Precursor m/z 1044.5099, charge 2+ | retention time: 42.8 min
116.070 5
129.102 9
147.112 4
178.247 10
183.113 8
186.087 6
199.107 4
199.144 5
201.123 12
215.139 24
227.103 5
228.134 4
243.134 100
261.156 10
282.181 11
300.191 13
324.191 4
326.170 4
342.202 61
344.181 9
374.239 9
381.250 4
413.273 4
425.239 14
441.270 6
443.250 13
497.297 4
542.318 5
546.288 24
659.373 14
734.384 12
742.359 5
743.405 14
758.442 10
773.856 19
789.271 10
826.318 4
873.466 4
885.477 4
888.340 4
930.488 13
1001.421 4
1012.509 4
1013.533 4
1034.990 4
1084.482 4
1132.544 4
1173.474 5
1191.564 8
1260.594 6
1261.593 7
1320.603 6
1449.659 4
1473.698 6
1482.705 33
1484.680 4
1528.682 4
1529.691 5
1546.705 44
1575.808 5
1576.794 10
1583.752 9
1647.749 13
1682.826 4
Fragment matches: y_1 (147.112) | y_2 (261.156) | y_3 (374.239) | y_5 (546.288) | y_6 (659.373) | y_7 (758.442) | y_8 (873.466) | y_9 (930.488) | y_11 (1191.564) | y_12 (1320.603) | y_13 (1449.659) | y_14 (1546.705) | y_14++ (773.856) | y_15 (1647.749) | b_2 (243.134) | b_3 (342.202) | b_4 (441.270) | b_5 (542.318) | y_1-H2O (129.102) | y_14-CH4SO (1482.705) | y_14-H2O (1528.682) | y_15-CH4SO (1583.752) | y_16-CH4SO (1682.826) | b_3-H2O (324.191) | a_2 (215.139) | a_4 (413.273) | precursor-CH4SO++ (1012.509) | VT-H2O internal (183.113) | TP internal (199.107) | VV internal (199.144) | VT internal (201.123) | PE internal (227.103) | LN internal (228.134) | VVT-H2O internal (282.181) | VVT internal (300.191) | E(+14.02)VVT internal (443.250) | y_14-H2O iso1 (1529.691)
Peptide call: VE(+14.02)VVTPEENM(+15.99)GDVIGDLNK (90%)
PTMs: methylation on E2 and oxidation on M10 | Formula: C88H146N22O34S | Monoisotopic mass: 2087.0093 Da | From protein: Elongation factor G (fusA, A0A0S3UJJ2) | Residues: 613-631 | Taxon: Prevotella intermedia

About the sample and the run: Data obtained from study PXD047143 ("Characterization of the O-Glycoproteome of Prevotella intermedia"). The sample comes from Prevotella intermedia ATCC 25611 = DSM 20706. The peptides result from digestion with trypsin. These spectra were measured on Orbitrap Fusion Lumos.